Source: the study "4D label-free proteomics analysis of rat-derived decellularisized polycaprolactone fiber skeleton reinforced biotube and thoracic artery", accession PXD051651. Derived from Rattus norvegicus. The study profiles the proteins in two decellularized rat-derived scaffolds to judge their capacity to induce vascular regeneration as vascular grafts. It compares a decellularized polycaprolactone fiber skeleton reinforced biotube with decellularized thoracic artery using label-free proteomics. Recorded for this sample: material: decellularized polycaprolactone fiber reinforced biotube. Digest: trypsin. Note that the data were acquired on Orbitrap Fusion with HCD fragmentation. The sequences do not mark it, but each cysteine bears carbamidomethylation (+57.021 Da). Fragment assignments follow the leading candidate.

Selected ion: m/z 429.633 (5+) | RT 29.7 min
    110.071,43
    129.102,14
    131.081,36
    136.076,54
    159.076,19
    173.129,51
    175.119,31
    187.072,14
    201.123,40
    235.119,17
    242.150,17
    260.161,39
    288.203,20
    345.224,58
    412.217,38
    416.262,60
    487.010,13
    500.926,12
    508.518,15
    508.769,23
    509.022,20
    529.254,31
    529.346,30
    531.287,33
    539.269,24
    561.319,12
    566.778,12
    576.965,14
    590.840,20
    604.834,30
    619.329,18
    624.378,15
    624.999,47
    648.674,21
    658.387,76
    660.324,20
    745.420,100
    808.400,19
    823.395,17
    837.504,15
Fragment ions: 175.119 y1; 288.203 y2; 345.224 y3; 416.262 y4; 531.287 y5; 660.324 y6; 823.395 y7; 529.254 y9 2+; 624.999 y16 3+; 648.674 y17 3+; 201.123 b2; 576.965 b15 3+; 173.129 a2; 131.081 internal-SA-CO; 159.076 internal-SA; 187.072 internal-DA; 235.119 internal-HP; 242.150 internal-AGL; 110.071 immonium H; 136.076 immonium Y
Best match: LSALRPVVNHPHYEDAGLR
Probability correct: 99%
Mods: none
Monoisotopic mass: 2143.1287 Da
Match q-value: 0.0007
Measured neutral mass: 2143.129 Da